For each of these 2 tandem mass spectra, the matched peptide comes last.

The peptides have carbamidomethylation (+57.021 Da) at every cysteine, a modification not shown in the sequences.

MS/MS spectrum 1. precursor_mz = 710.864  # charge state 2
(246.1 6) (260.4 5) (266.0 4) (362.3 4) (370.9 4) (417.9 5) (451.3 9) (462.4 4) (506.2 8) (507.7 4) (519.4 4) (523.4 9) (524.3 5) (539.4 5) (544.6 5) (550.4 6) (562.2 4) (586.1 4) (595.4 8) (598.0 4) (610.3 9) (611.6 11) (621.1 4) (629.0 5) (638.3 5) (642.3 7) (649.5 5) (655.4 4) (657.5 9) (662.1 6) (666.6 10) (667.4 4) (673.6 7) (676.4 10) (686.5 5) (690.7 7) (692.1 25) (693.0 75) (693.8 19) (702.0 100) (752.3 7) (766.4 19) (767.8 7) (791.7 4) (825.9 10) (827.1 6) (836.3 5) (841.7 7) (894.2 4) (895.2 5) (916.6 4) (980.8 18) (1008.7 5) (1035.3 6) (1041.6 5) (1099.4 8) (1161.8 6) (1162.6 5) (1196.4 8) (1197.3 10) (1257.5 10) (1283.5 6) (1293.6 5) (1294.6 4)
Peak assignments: y4 506.2; y11^2 642.3; b6 655.4; precursor-H2O^2 702.0; b7 752.3; y6 766.4; y10 1196.4; b11-NH3 1257.5; y11 1283.5
Putative peptide: HSTSNQPYFVLK
Probability correct: 99%
PTMs: none
Elemental formula: C65H97N17O19
Explained intensity: 28%
Bonds covered: 5 of 11
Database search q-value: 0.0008

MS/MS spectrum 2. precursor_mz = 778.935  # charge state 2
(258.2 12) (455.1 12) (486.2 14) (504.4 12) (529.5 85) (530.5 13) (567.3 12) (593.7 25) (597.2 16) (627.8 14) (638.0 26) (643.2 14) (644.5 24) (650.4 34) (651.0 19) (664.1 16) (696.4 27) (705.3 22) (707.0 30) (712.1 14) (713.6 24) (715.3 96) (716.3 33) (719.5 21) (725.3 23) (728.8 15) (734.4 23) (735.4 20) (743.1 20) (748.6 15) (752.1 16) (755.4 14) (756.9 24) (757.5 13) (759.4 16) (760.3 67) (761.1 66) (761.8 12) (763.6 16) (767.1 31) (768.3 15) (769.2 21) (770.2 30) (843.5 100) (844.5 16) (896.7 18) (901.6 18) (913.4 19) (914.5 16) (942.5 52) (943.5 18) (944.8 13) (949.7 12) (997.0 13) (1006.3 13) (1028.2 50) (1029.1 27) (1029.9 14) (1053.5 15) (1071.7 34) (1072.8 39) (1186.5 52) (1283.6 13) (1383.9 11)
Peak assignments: b3 258.2; b5 486.2; y5 529.5; y5 13C 530.5; y11^2 593.7; b6-H2O 597.2; y6 644.5; y12^2 650.4; b7-H2O 696.4; y13^2 707.0; y7 715.3; y7 13C 716.3; precursor-H2O^2 770.2; y8 843.5; y8 13C 844.5; b9 913.4; y9 942.5; y9 13C 943.5; y10-H2O 1053.5; y10 1071.7; y11 1186.5; b13 1283.6
Putative peptide: SGLLDEVKADIAAVR
Probability correct: 99%
PTMs: none
Elemental formula: C67H117N19O23
Explained intensity: 46%
Bonds covered: 10 of 14
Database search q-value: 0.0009

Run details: The digesting enzyme was trypsin. The mass spectrometer used was LTQ Orbitrap XL, with CID as the fragmentation method. Fragments were measured at unit resolution, so match them within 0.5 m/z.